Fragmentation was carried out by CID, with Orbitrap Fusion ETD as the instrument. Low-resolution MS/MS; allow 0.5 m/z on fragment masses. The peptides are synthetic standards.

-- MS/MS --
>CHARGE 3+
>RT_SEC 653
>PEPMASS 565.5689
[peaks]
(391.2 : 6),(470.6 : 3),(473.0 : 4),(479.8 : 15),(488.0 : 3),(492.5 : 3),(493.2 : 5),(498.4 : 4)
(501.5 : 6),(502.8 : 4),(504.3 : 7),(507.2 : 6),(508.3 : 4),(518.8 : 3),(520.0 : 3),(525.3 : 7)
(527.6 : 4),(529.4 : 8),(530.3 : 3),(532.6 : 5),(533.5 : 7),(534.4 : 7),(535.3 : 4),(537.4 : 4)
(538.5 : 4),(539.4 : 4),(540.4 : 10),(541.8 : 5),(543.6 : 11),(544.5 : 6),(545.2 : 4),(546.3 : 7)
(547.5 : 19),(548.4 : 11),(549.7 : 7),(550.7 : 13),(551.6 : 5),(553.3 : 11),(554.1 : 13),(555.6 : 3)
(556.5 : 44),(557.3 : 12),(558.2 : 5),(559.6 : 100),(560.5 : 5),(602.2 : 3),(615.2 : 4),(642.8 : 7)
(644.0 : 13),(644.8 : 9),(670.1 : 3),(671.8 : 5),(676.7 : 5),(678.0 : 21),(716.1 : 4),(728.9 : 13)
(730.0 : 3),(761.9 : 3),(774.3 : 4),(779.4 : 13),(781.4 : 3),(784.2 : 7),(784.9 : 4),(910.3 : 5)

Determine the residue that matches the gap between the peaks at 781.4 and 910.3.
Delta = 128.9; match: glutamate (E) (residue mass 129.0).

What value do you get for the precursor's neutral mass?
Take the m/z, subtract 1.00728, multiply what remains by 3, and you get 1693.685 Da.

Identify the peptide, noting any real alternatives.
  HTGDNPYEC(+57.02)KEC(+57.02)GK [0.99]

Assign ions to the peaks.
493.2 → y4
525.3 → b5
559.6 → precursor-H2O^3
728.9 → y12^2
779.4 → y13^2
781.4 → y6
910.3 → y7

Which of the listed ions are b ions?
b5.

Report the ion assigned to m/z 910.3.
The ion y7 gives the peak at m/z 910.3; it corresponds to the last 7 residues (ECKECGK), charge 1+.